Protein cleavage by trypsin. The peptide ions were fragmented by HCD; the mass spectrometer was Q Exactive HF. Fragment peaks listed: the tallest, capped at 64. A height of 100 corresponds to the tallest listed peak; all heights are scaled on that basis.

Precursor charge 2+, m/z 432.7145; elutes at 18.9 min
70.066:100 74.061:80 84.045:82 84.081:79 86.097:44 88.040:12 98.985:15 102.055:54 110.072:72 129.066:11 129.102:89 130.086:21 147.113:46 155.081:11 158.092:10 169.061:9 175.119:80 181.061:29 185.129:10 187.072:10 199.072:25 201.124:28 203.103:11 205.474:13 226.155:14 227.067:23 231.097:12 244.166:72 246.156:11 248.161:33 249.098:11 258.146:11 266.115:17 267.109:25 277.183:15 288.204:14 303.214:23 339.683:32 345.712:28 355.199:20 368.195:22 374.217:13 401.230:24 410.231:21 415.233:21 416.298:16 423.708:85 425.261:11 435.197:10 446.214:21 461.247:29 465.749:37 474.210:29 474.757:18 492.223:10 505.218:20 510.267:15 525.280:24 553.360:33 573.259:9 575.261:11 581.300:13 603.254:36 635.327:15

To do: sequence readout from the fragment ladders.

Taking the precursor at m/z 432.7145 with its charge of 2+, we get a neutral mass of 863.414 Da.

y series, read from the C-terminus, starting from water plus a proton (19.018):
y1 147.113: +128.095 = K
y2 244.166: +97.053 = P
y4 510.267: +266.101 = a gap, perhaps E + H
y5 581.300: +71.033 = A
From the final y ion to the whole peptide (MH+): 283.12 = a gap, perhaps P + W

b series, reading in from the N-terminus, initial value a proton (1.007):
b? 187.072: +186.065 = a gap, perhaps W, or A + D, or E + G
b? 492.223: +305.151 = residues not identified by this step
Last b ion to whole peptide (MH+, less water): 354.19 = residues not identified by this step

Across the two ladders, b 187.072 to the complement of y 581.300: 97.06 = P
Across the two ladders, b 492.223 to the complement of y 510.267: 137.06 = H
Across the two ladders, b 492.223 to the complement of y 244.166: 129.04 = E

Sequence with mass gaps: [186.065]PAHEPK.

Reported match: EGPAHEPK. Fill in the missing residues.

EG weighs 186.064, for the gap of 186.065.
Total: 863.414 Da calculated, 863.414 Da from the precursor.

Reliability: 0.99
Peak annotations:
| m/z | ion |
|---|---|
| 147.113 | y1 |
| 244.166 | y2 |
| 510.267 | y4 |
| 581.300 | y5 |
| 339.683 | y6++ |
| 368.195 | y7++ |
| 187.072 | b2 |
| 492.223 | b5 |
| 129.102 | y1-H2O |
| 130.086 | y1-NH3 |
| 226.155 | y2-H2O |
| 355.199 | y3-H2O |
| 169.061 | b2-H2O |
| 266.115 | b3-H2O |
| 474.210 | b5-H2O |
| 603.254 | b6-H2O |
| 102.055 | a1 |
| 423.708 | p-H2O++ |
| 435.197 | int PAHE |
| 70.066 | Imm-P |
| 84.045 | Imm-E-H2O |
| 84.081 | Imm-K-NH3 |
| 110.072 | Imm-H |